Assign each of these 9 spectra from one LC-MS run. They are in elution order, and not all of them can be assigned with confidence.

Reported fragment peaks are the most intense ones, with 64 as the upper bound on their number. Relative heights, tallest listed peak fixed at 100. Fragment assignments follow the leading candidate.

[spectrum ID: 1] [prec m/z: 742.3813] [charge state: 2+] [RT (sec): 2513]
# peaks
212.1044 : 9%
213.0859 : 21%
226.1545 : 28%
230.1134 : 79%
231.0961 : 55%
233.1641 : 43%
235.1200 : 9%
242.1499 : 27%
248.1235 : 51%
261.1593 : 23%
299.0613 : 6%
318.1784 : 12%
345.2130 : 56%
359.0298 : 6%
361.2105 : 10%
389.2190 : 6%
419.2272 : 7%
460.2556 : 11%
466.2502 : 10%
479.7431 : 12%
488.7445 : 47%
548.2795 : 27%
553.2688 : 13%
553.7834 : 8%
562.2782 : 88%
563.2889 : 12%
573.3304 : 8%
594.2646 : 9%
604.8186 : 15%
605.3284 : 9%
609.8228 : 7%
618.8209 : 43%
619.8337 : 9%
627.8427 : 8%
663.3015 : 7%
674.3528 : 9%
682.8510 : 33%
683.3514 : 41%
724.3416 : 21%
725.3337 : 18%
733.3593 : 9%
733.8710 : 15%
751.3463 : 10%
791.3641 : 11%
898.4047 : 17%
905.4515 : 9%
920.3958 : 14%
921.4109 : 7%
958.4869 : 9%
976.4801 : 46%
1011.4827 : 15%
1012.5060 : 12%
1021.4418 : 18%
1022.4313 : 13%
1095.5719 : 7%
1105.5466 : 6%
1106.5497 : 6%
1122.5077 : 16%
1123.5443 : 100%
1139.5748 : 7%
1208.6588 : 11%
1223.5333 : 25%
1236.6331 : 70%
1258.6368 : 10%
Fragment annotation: {"b(2)": 226.1545, "y(2)-H2O": 230.1134, "y(2)-NH3": 231.0961, "FI-CO internal": 233.1641, "PH internal": 235.1200, "IQ internal": 242.1499, "y(2)": 248.1235, "FI internal": 261.1593, "y(3)": 361.2105, "FIQ internal": 389.2190, "AFIQ internal": 460.2556, "b(10)-H2O++": 479.7431, "b(10)++": 488.7445, "b(11)-H2O++": 553.2688, "b(11)++": 562.2782, "b(12)++": 618.8209, "b(13)++": 682.8510, "b(13)++ isotope": 683.3514, "precursor-NH3++": 733.8710, "b(9)": 905.4515, "b(10)": 976.4801, "b(11)-H2O": 1105.5466, "b(11)-H2O isotope": 1106.5497, "b(11)": 1123.5443, "b(12)": 1236.6331}
Interpretation: PKPHSEAGTAFIQT 80% or anything else 20%

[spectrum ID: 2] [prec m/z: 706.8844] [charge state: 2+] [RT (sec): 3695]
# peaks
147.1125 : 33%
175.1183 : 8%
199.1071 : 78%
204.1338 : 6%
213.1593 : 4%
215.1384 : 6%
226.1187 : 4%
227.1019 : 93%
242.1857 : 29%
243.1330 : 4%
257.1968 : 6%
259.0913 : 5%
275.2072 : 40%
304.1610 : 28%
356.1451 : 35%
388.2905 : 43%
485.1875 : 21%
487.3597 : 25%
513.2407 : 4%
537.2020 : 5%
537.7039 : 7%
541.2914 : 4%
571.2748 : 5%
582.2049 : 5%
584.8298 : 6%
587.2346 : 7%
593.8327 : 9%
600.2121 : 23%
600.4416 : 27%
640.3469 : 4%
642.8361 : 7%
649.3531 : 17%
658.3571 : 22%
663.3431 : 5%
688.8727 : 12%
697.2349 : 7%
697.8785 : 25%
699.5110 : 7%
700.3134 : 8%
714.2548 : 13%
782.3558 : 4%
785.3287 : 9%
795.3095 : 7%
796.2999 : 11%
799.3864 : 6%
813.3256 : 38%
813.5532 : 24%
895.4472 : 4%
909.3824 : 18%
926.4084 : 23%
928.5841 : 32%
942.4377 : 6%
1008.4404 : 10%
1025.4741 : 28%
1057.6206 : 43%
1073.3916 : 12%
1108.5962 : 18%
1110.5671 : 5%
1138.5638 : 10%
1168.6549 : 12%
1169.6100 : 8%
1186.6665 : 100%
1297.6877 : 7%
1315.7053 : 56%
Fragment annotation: {"y(1)": 147.1125, "a(2)": 199.1071, "VL internal": 213.1593, "b(2)": 227.1019, "LK internal": 242.1857, "y(2)-H2O": 257.1968, "EE internal": 259.0913, "y(2)": 275.2072, "b(3)": 356.1451, "y(3)": 388.2905, "b(4)": 485.1875, "y(4)": 487.3597, "b(5)-H2O": 582.2049, "y(10)-H2O++": 584.8298, "y(10)++": 593.8327, "b(5)": 600.2121, "y(5)": 600.4416, "y(11)-H2O++": 649.3531, "y(11)++": 658.3571, "b(6)-NH3": 697.2349, "precursor-H2O++": 697.8785, "y(6)": 699.5110, "b(6)": 714.2548, "a(7)": 785.3287, "b(7)-H2O": 795.3095, "b(7)-NH3": 796.2999, "b(7)": 813.3256, "y(7)": 813.5532, "b(8)-NH3": 909.3824, "b(8)": 926.4084, "y(8)": 928.5841, "b(9)-NH3": 1008.4404, "b(9)": 1025.4741, "y(9)": 1057.6206, "a(10)": 1110.5671, "b(10)": 1138.5638, "y(10)-H2O": 1168.6549, "y(10)": 1186.6665, "y(11)-H2O": 1297.6877, "y(11)": 1315.7053}
Interpretation: PEEEDNVLVLKK 99%

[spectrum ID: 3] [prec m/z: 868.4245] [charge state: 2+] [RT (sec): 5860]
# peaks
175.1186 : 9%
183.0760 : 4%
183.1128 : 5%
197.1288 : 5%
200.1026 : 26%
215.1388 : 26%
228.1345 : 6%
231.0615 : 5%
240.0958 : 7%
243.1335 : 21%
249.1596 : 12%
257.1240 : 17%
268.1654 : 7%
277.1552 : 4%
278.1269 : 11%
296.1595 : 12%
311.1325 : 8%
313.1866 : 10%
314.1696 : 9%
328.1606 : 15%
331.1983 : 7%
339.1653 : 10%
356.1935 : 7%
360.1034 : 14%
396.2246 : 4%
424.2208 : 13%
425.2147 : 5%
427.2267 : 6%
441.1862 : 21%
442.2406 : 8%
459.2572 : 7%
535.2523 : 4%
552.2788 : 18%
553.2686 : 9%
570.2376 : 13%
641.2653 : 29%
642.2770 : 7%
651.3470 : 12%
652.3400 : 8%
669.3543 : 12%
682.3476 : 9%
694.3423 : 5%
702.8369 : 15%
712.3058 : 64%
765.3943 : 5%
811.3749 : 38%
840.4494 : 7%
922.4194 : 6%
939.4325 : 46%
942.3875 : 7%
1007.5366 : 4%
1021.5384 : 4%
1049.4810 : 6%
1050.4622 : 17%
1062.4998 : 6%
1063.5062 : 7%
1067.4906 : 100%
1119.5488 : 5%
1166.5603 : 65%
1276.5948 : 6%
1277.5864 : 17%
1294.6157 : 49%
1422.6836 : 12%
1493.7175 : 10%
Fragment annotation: {"y(1)": 175.1186, "AQ internal": 200.1026, "a(2)": 215.1388, "QV internal": 228.1345, "b(2)": 243.1335, "QQ internal": 257.1240, "y(2)": 278.1269, "b(3)-H2O": 296.1595, "LAQ internal": 313.1866, "b(3)": 314.1696, "AQQ internal": 328.1606, "QQV internal": 356.1935, "b(4)-H2O": 424.2208, "AQQV internal": 427.2267, "y(3)": 441.1862, "b(5)-H2O": 552.2788, "y(4)": 570.2376, "y(5)": 641.2653, "b(6)-H2O": 651.3470, "b(6)": 669.3543, "y(12)-H2O++": 702.8369, "y(6)": 712.3058, "y(7)": 811.3749, "y(8)": 939.4325, "y(9)-H2O": 1049.4810, "y(9)-NH3": 1050.4622, "y(9)": 1067.4906, "y(10)": 1166.5603, "y(11)-H2O": 1276.5948, "y(11)-NH3": 1277.5864, "y(11)": 1294.6157, "y(12)": 1422.6836, "y(13)": 1493.7175}
Interpretation: ELAQQVQQVAAEYCR 99%

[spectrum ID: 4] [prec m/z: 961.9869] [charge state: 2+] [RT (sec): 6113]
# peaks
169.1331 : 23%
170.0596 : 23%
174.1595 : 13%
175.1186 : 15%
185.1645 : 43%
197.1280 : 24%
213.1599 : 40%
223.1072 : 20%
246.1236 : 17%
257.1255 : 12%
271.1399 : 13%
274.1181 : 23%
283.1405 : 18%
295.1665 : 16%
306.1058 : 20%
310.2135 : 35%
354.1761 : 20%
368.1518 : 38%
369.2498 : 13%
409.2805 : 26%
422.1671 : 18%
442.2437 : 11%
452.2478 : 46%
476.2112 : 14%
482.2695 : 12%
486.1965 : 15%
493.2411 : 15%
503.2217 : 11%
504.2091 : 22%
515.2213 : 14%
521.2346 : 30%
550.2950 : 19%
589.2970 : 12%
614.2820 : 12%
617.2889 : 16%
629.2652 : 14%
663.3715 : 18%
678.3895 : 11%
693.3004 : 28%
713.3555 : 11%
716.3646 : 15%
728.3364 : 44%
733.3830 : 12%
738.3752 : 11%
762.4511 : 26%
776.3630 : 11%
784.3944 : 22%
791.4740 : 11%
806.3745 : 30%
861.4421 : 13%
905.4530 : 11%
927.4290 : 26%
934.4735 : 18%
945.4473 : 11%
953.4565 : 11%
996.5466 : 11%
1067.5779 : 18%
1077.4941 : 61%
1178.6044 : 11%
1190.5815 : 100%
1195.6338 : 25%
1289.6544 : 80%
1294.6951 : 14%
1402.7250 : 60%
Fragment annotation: {"y(1)": 175.1186, "a(2)": 223.1072, "GNV internal": 271.1399, "b(4)": 422.1671, "a(5)": 493.2411, "b(5)-H2O": 503.2217, "b(5)-NH3": 504.2091, "b(5)": 521.2346, "b(6)-NH3": 617.2889, "y(5)": 693.3004, "b(7)-NH3": 716.3646, "b(7)": 733.3830, "y(6)": 806.3745, "y(7)": 905.4530, "y(8)-NH3": 945.4473, "precursor-NH3++": 953.4565, "y(9)": 1077.4941, "y(10)": 1190.5815, "y(11)": 1289.6544, "y(12)": 1402.7250}
Interpretation: SYGNVLVLDGVIQC[+57.0215]TER 90%

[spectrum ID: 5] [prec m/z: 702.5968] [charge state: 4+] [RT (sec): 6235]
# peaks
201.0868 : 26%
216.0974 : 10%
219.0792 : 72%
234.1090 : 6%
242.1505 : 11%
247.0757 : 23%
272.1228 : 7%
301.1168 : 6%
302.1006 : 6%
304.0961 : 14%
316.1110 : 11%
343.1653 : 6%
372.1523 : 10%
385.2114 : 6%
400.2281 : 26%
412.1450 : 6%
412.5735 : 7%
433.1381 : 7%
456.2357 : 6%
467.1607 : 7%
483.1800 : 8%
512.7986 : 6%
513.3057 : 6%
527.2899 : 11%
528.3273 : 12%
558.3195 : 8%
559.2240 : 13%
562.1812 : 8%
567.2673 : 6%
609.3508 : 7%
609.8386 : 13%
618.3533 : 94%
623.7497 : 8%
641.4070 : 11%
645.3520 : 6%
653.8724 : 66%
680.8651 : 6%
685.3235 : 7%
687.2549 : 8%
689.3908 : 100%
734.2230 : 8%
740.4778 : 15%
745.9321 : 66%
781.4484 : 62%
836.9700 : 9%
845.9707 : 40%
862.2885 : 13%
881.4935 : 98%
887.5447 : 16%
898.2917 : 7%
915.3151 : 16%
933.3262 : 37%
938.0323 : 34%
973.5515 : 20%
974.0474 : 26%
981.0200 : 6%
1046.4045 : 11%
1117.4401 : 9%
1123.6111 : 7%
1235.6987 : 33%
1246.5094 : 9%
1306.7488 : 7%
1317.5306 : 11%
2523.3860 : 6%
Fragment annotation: {"AE internal": 201.0868, "a(2)": 219.0792, "b(2)": 247.0757, "AEA internal": 272.1228, "GDQ internal": 301.1168, "EGD internal": 302.1006, "b(3)": 304.0961, "GEE internal": 316.1110, "GDQA internal": 372.1523, "y(3)": 400.2281, "y(10)+++": 412.5735, "b(4)": 433.1381, "y(8)++": 512.7986, "y(4)": 528.3273, "b(5)": 562.1812, "y(10)-NH3++": 609.8386, "y(10)++": 618.3533, "y(5)": 641.4070, "y(11)-NH3++": 645.3520, "y(11)++": 653.8724, "y(12)++": 689.3908, "b(7)": 734.2230, "y(6)": 740.4778, "y(13)++": 745.9321, "y(14)++": 781.4484, "y(15)-H2O++": 836.9700, "y(15)++": 845.9707, "b(8)": 862.2885, "y(16)++": 881.4935, "y(7)": 887.5447, "b(9)-H2O": 915.3151, "b(9)": 933.3262, "y(17)++": 938.0323, "y(18)++": 973.5515, "y(18)++ isotope": 974.0474, "b(10)": 1046.4045, "b(11)": 1117.4401, "y(21)++": 1123.6111, "y(10)": 1235.6987, "y(11)": 1306.7488, "b(13)": 1317.5306}
Interpretation: DMGEEGDQAIAEALAAPNHFVLKPQR 99%

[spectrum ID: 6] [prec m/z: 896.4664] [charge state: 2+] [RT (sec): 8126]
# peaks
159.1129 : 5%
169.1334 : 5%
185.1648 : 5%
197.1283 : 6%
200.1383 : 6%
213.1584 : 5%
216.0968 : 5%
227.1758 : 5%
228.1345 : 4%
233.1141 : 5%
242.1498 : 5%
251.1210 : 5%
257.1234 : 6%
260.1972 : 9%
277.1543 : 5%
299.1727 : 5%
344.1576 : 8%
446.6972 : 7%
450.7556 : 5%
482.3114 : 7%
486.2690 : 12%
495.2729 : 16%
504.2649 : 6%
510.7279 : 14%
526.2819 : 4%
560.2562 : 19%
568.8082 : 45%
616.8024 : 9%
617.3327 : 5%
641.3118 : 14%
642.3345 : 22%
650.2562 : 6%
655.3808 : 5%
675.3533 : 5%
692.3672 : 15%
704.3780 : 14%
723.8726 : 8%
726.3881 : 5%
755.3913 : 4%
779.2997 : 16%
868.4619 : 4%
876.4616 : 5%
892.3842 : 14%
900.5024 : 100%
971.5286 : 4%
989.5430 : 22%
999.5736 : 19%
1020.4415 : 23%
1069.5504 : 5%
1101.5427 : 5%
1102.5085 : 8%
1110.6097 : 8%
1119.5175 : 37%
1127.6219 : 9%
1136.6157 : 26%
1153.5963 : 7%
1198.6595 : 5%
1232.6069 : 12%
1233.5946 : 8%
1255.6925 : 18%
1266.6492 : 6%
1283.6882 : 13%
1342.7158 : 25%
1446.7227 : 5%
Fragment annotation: {"y(2)": 233.1141, "b(2)": 242.1498, "b(9)-H2O++": 486.2690, "b(9)++": 495.2729, "b(10)++": 568.8082, "b(11)++": 642.3345, "b(6)-NH3": 675.3533, "b(6)": 692.3672, "b(12)++": 723.8726, "b(8)": 876.4616, "b(9)-H2O": 971.5286, "b(9)": 989.5430, "b(10)": 1136.6157, "y(10)-H2O": 1153.5963, "b(11)-NH3": 1266.6492, "b(11)": 1283.6882, "b(12)": 1446.7227}
Interpretation: QLHELAPSIFFYLVD 99%

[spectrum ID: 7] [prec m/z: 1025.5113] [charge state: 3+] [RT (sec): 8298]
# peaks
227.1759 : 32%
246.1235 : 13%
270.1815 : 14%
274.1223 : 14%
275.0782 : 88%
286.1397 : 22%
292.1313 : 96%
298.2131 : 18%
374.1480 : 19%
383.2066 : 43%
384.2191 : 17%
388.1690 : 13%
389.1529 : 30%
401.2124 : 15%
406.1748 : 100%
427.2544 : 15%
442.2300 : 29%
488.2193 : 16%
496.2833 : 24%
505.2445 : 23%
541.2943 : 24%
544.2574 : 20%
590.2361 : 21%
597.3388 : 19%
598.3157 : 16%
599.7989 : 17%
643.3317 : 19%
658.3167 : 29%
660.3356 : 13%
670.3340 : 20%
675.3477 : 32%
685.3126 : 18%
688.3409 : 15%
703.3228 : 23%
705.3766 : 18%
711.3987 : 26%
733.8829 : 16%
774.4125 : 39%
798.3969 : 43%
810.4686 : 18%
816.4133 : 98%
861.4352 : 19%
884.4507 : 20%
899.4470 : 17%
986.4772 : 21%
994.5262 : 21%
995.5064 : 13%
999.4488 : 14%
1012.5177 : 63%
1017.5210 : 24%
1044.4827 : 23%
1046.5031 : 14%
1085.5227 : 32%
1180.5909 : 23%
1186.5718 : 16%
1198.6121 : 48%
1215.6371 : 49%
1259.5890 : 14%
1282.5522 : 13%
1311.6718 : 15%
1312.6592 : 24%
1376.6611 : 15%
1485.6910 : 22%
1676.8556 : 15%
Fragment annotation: {"b(2)": 227.1759, "VGL internal": 270.1815, "y(2)-H2O": 274.1223, "NC[+57.0215] internal": 275.0782, "PTS internal": 286.1397, "y(2)": 292.1313, "b(3)": 298.2131, "VNC[+57.0215] internal": 374.1480, "PVW internal": 383.2066, "y(3)-NH3": 389.1529, "y(3)": 406.1748, "b(4)": 427.2544, "PTSGV internal": 442.2300, "y(4)-NH3": 488.2193, "b(5)-H2O": 496.2833, "y(4)": 505.2445, "PTSGVV internal": 541.2943, "PVWLT internal": 597.3388, "y(6)-NH3": 658.3167, "b(7)-H2O": 670.3340, "y(6)": 675.3477, "b(7)": 688.3409, "y(7)": 774.4125, "b(8)-H2O": 798.3969, "b(8)": 816.4133, "b(10)-H2O": 994.5262, "b(10)-NH3": 995.5064, "b(10)": 1012.5177, "y(10)": 1017.5210, "b(11)-H2O": 1180.5909, "b(11)": 1198.6121, "y(12)": 1215.6371, "b(12)": 1311.6718}
Interpretation: ILAESSSQPVWLTATDC[+57.0215]PTSGVVGLVNC[+57.0215]L 99%

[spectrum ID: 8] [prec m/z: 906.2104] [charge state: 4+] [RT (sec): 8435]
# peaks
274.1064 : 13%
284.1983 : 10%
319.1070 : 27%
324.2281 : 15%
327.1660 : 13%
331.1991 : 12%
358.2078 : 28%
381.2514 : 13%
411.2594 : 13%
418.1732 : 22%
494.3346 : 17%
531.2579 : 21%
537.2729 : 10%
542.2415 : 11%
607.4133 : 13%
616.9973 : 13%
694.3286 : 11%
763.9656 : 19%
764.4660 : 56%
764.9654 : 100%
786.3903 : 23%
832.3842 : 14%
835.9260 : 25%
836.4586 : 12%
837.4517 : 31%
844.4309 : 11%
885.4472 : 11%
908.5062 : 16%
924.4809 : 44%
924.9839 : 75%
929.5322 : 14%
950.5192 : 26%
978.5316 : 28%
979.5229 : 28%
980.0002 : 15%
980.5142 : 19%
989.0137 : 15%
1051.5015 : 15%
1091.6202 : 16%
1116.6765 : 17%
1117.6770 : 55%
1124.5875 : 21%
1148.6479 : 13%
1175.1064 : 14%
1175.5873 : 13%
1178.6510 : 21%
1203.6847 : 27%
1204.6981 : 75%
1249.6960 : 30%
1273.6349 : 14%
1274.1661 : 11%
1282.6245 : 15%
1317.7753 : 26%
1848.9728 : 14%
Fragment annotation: {"ILG internal": 284.1983, "b(3)": 319.1070, "y(4)": 358.2078, "b(4)": 418.1732, "b(5)": 531.2579, "b(8)": 832.3842, "y(8)": 836.4586, "y(19)++": 924.4809, "y(19)++ isotope": 924.9839, "y(10)": 978.5316, "y(20)-NH3++": 980.0002, "y(11)": 1091.6202, "y(12)": 1178.6510, "y(13)": 1249.6960, "b(13)": 1273.6349}
Interpretation: SAC[+57.0215]VLVSDILGSATGDVQPAMDAIASLAAVELHPGGK with an M+1 precursor 60% or SAC[+57.0215]VLVSDILGSATGDVQ[+0.9840]PAMDAIASLAAVELHPGGK 25% or anything else 15%
Either deamidation, or the instrument picked a heavier isotope.

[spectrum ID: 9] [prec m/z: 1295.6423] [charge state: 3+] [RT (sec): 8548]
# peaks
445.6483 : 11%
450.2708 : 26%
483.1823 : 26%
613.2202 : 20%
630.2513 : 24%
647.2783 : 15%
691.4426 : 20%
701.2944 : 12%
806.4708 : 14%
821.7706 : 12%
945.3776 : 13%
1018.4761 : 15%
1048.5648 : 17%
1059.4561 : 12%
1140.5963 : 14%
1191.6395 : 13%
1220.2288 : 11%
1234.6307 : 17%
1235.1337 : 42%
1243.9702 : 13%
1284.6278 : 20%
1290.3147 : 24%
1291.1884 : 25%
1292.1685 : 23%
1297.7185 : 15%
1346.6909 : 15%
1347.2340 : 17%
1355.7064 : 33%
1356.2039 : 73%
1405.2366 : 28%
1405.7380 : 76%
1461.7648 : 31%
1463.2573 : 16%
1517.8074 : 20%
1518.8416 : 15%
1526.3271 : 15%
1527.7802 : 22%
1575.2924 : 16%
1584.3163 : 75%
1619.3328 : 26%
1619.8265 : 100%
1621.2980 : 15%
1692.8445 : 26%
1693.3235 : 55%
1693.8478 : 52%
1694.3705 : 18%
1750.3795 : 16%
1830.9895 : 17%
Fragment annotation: {"y(4)": 450.2708, "b(5)-NH3": 483.1823, "b(6)-NH3": 630.2513, "b(6)": 647.2783, "y(6)": 691.4426, "b(7)-NH3": 701.2944, "y(7)": 806.4708, "y(19)++": 1140.5963, "y(21)++": 1234.6307, "y(21)++ isotope": 1235.1337, "y(22)++": 1291.1884, "y(23)-H2O++": 1346.6909, "y(23)++": 1355.7064, "y(23)++ isotope": 1356.2039, "y(24)++": 1405.2366, "y(24)++ isotope": 1405.7380, "y(25)++": 1461.7648, "y(26)-NH3++": 1517.8074, "y(26)++": 1526.3271, "y(27)-NH3++": 1575.2924, "y(28)++": 1619.3328, "y(28)++ isotope": 1619.8265, "y(29)++": 1692.8445}
Interpretation: GVDNNFADELVELSTALEHQEYITFLEDLKGFVK with an M+1 precursor 85% or anything else 15%

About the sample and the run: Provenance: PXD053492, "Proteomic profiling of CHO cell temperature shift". The specimen is from Cricetulus griseus. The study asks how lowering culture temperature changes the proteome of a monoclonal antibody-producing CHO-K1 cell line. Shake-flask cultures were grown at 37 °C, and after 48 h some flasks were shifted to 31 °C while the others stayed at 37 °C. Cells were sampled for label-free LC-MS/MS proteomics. Sample conditions: strain: CHO-K1 (monoclonal antibody producing); material: cells; medium: SFM-II; treatment: 37 °C (no shift). The proteins were cleaved with trypsin. Acquired on Orbitrap Eclipse with HCD.